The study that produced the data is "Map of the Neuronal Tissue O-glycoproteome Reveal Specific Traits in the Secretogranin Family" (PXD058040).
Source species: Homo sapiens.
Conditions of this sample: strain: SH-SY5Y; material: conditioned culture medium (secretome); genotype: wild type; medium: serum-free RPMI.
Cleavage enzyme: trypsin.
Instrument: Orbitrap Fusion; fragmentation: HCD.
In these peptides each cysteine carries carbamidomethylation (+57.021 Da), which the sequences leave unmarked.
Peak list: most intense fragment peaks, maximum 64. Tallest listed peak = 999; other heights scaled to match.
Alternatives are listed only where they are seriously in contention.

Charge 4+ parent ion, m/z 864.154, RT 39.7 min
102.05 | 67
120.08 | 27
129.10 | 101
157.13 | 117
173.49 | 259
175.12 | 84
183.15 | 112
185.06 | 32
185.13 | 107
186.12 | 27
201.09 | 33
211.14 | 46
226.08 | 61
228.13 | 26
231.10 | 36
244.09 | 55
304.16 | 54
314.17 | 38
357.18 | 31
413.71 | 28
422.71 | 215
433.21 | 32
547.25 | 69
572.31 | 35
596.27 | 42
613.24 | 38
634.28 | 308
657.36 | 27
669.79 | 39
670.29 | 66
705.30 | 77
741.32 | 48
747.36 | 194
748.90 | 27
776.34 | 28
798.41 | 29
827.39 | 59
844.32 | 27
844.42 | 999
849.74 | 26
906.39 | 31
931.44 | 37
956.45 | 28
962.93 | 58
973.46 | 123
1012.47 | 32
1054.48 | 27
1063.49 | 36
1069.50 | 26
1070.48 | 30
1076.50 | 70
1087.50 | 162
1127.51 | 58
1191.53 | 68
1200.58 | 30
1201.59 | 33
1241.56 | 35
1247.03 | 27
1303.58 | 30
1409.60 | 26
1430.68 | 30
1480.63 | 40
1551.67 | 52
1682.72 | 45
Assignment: LAEQAERYDDM[+15.9949]AAAMKNVTELNEPLSNEER (prob. 0.99)
Molecular formula: C142H229N41O55S2
Share of listed intensity explained: 80%
Measured neutral mass: 3452.587 Da
Order not shown by the fragments: L1-A2, Q4-R7, Y8-D9, K16-N17, T19-E20
Peak identities:
y_7 844.42
y_5 634.28
y_7 2+ 422.71
y_6 747.36
y_9 1087.50
y_8 973.46
a_2 157.13
int. PL-CO 183.15
b_2 185.13
y_1 175.12
b_12 2+ 705.30
b_9 1076.50
y_4 547.25
b_10 1191.53
immonium E 102.05
int. NE-H2O 226.08
y_7-NH3 827.39
b_17 2+ 962.93
b_20 2+ 1127.51
int. NE 244.09
y_2 304.16
b_14 1551.67
int. PL 211.14
b_15 1682.72
b_10 2+ 596.27
b_13 1480.63
b_11 2+ 669.79
b_3 314.17
int. TE 231.10
y_10 iso1 1201.59
int. AE 201.09
b_18 2+ 1012.47
y_3 433.21
int. ELN 357.18
y_12 1430.68
y_10 1200.58
y_9-NH3 1070.48
b_7 798.41
y_7-H2O 2+ 413.71
b_14 2+ 776.34
b_19-NH3 2+ 1054.48
y_9-H2O 1069.50
int. LN 228.13
b_12 1409.60